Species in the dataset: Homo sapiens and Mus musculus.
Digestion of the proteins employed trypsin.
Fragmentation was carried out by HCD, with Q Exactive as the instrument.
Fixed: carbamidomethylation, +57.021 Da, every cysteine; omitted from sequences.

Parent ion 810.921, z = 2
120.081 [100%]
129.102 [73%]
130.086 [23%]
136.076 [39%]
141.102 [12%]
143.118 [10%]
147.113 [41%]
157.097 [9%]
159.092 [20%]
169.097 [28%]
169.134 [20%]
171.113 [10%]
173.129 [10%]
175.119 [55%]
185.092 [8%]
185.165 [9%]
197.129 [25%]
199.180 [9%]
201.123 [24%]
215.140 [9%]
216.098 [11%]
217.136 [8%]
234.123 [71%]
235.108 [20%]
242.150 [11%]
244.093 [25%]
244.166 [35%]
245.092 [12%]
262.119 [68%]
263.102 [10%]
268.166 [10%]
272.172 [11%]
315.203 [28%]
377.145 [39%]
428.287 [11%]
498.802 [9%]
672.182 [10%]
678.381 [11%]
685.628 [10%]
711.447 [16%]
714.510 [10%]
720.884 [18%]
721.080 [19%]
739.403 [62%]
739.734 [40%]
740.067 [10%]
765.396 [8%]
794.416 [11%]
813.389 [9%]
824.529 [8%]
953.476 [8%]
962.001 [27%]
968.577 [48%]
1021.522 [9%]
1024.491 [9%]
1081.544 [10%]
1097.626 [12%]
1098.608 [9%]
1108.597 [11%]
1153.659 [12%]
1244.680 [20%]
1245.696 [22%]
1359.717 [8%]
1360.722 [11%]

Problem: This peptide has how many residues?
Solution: It contains 15 residues.

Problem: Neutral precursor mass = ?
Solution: 1619.827 Da. Working: subtract the proton mass 1.00728 from the m/z, then multiply by 2.

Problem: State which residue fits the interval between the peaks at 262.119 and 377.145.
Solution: The separation is 115.026, consistent with aspartate (D) at residue mass 115.027.

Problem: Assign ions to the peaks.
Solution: {"147.113": "y1 +K", "244.166": "y2 +P", "315.203": "y3 +A", "428.287": "y4 +I", "711.447": "y7 +SPV", "824.529": "y8 +L", "968.577": "y10 +GS", "1097.626": "y11 +E", "1244.680": "y12 +F", "1359.717": "y13 +D", "262.119": "b2 +NF", "377.145": "b3 +D", "129.102": "y1-18", "130.086": "y1-17", "245.092": "b2-17", "234.123": "a2", "120.081": "imm(F)", "1360.722": "y13 iso1"}

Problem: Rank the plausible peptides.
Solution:
* NFDFEGSLSPVIAPK | 99%

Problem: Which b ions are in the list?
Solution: b2 and b3.

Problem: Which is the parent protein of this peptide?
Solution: Anaphase-promoting complex subunit 1 (ANAPC1, Q9H1A4, Homo sapiens), residues 680 to 694.

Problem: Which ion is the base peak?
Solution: The peak at m/z 120.081 is the ion imm(F), which here means the immonium ion of phenylalanine.